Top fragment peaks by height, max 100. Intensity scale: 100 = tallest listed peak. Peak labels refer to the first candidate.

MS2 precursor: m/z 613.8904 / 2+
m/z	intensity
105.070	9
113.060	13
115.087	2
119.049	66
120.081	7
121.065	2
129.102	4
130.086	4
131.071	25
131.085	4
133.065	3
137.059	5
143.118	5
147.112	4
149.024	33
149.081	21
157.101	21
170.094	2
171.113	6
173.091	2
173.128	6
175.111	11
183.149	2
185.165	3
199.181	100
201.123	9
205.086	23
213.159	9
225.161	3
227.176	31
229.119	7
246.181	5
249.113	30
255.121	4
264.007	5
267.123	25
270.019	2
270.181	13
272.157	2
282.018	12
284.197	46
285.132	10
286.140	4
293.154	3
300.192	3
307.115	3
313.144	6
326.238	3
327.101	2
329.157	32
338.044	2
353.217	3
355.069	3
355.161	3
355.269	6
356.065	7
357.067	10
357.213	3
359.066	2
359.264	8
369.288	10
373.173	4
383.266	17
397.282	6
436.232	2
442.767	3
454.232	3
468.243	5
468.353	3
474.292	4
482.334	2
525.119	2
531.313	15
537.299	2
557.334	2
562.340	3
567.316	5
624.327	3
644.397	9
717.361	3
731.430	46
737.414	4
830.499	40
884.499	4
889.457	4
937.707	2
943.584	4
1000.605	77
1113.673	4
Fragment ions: y1 +K 147.112, y2 +V 246.181, y3 +L 359.264, y4 +D 474.292, y5 +G 531.313, y6 +I 644.397, y7 +S 731.430, y8 +V 830.499, y9 +L 943.584, y10 +G 1000.605, b2 +LI 227.176, b3 +G 284.197, b4 +L 397.282, y1-18 129.102, y1-17 130.086, y7-18^2+ 357.213, a2 199.181, a4 369.288, int. IG-28 143.118, int. IG 171.113, int. SI-28 173.128, int. LV-28 185.165, int. SI 201.123, int. LV 213.159, int. DL 229.119, int. GLV 270.181, int. IGD 286.140, int. LVS 300.192, int. SIGD 373.173, int. IGLV 383.266
Top hit: LIGLVSIGDLVK
Confidence: very strong, 99%
Next best: none
Chemical formula: C57H103N13O16
Calculated mass: 1225.7646 Da
Precursor error: +1.4 ppm
Backbone bonds with an ion: 10 of 11
Organism: Burkholderia thailandensis
Order not shown by the fragments: none

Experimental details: Organisms in this study: Homo sapiens and Burkholderia thailandensis. Experimental condition: extract: total lysate (input); fraction: gel band 9. The peptides come from proteins digested with trypsin. Which instrument? Q Exactive.